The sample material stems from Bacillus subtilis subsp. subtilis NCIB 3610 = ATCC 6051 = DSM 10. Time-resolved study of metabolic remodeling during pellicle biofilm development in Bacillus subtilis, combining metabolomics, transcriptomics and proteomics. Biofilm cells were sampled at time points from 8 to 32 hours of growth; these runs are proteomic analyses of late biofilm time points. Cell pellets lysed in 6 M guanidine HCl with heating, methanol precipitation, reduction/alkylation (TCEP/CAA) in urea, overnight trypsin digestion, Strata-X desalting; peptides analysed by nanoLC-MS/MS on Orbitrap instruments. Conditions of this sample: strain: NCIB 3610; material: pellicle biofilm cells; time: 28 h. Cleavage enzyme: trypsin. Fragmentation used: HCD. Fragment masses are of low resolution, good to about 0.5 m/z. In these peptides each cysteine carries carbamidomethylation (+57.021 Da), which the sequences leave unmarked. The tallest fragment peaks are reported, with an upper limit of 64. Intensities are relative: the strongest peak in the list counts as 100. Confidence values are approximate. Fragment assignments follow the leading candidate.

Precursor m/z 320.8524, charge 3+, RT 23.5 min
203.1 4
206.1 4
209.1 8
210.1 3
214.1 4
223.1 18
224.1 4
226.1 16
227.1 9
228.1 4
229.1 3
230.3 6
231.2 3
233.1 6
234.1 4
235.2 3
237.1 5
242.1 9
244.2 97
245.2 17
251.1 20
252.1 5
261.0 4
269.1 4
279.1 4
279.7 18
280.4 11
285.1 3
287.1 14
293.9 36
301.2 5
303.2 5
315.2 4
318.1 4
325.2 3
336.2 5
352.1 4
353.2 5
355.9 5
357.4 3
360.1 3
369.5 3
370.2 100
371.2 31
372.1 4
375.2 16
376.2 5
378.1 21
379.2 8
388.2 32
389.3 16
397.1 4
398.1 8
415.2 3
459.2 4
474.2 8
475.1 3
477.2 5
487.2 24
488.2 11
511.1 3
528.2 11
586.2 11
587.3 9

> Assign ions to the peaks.
370.2 (b3-H2O), 244.2 (y2 or b4++), 293.9 (b5++), 388.2 (b3), 371.2 (b3-H2O iso1), 487.2 (b4), 251.1 (b2), 223.1 (a2), 375.2 (y3), 226.1 (y2-H2O), 287.1 (y5++), 586.2 (b5), 488.2 (b4 iso1), 474.2 (y4), 376.2 (y3 iso1), 475.1 (y4 iso1)

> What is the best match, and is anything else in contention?
HIHVVMPK
Reliability: 99%

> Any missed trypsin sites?
The peptide contains none.

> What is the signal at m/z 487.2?
m/z: 487.2 | Ion: b4 | Description: the first 4 residues (HIHV), charge 1+

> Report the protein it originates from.
Diacylglycerol kinase (dagK, O31502), residues 288 to 295.

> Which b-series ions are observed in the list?
b2, b3, b4 and b5.